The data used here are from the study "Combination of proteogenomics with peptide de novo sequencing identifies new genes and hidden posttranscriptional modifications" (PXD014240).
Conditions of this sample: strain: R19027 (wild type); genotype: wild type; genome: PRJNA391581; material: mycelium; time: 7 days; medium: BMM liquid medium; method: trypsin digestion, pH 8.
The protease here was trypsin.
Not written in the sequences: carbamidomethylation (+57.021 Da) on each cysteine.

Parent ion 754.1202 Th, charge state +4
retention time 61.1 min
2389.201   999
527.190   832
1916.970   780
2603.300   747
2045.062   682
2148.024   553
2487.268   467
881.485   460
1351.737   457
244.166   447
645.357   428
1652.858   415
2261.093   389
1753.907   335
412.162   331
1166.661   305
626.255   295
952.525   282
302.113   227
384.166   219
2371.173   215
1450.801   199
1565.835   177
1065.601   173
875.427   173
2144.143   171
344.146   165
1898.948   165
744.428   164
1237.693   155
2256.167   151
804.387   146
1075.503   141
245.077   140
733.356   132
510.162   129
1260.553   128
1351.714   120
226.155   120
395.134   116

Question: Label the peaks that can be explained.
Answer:
- y2 +PK, 244.17
- y6, 645.36
- y7 +V, 744.43
- y8 +H, 881.49
- y9 +A, 952.53
- y10 +L, 1065.60
- y11 +T, 1166.66
- y12 +A, 1237.69
- y13 +N, 1351.74
- y14 +V, 1450.80
- y15 +D, 1565.84
- y16 +S, 1652.86
- y17 +T, 1753.91
- y18 +Y, 1916.97
- y19 +K, 2045.06
- y20 +V, 2144.14
- y23 +VDE, 2487.27
- b3 +(-17.03)-QNW, 412.16
- b4 +D, 527.19
- b5 +V, 626.26
- b10, 1260.55
- y2-H2O, 226.16
- y18-H2O, 1898.95
- y21-NH3, 2256.17
- y22-NH3, 2371.17
- b3-NH3, 395.13
- b4-NH3, 510.16
- a3, 384.17
- internal DE, 245.08
- internal WD, 302.11
- internal VDE, 344.15

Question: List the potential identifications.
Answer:
#1 (-17.03)-QNWDVDEVKYTSDVNATLAHVGSEKPK (very strong, 99%)